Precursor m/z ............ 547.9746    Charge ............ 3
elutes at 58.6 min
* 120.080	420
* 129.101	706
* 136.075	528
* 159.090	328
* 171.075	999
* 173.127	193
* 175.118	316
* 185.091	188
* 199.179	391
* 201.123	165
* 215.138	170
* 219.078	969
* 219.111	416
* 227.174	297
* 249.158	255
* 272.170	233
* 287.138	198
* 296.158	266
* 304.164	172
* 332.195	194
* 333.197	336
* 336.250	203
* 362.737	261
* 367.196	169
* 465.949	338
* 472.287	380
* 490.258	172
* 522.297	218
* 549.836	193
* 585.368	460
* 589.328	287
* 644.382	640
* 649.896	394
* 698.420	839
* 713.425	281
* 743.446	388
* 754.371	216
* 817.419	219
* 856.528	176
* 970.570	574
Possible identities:
1. DMPSLKNLVNNLRK (prob. 0.99)
PTMs: none
Elemental formula: C70H124N22O21S
Error: -0.8 ppm
Intensity explained: 37%
Bonds covered: 7 of 13
Source protein: Myeloid cell nuclear differentiation antigen (MNDA, P41218)
Taxon: Homo sapiens
Observed mass: 1640.902 Da
Order taken from the database: D1-M2, S4-L5, N10-K14
Fragment matches: 644.382: y5, 743.446: y6, 856.528: y7, 970.570: y8, 549.836: y9 2+, 649.896: y11 2+, 698.420: y12 2+, 465.949: y12 3+, 129.101: y1-H2O, 219.078: a2

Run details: Origin (species): Homo sapiens. Proteins were digested with trypsin. MS/MS fragmentation: HCD.